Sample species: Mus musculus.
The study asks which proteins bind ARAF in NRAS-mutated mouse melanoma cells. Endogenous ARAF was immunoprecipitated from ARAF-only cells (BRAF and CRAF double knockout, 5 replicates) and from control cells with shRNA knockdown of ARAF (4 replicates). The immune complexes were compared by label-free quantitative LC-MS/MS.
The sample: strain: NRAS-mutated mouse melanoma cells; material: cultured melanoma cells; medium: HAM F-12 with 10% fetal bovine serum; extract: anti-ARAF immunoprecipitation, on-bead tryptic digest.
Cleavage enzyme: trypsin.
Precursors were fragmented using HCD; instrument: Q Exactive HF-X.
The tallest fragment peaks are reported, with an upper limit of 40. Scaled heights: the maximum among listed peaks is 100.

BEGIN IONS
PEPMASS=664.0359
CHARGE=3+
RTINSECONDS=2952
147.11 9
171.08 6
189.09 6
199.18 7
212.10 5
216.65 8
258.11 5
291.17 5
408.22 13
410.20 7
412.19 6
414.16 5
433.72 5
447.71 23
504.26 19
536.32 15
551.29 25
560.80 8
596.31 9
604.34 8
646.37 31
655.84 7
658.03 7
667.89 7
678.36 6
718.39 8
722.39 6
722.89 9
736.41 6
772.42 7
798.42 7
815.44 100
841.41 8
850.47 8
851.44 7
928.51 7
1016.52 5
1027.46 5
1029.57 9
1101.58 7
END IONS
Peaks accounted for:
147.11 y1
291.17 y3
171.08 b2
667.89 b13^2
850.47 b16^2
658.03 p-H2O^3
Assignment: [Acetyl]-AGRRVNVNVGVLGHIDSGK - 90%
Elemental formula: C84H144N30O26 | Monoisotopic mass: 1989.0868 Da | Mass error: -0.5 ppm | Intensity explained: 9% | Bond coverage: 4 of 18 | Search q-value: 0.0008 | From protein: Selenocysteine-specific elongation factor (Eefsec, Q9JHW4) | Residues: 2-20 | Organism: Mus musculus | Neutral mass: 1989.086 Da | Residues the ladder does not order: A1-G2, R3-G13, H14-D16, S17-G18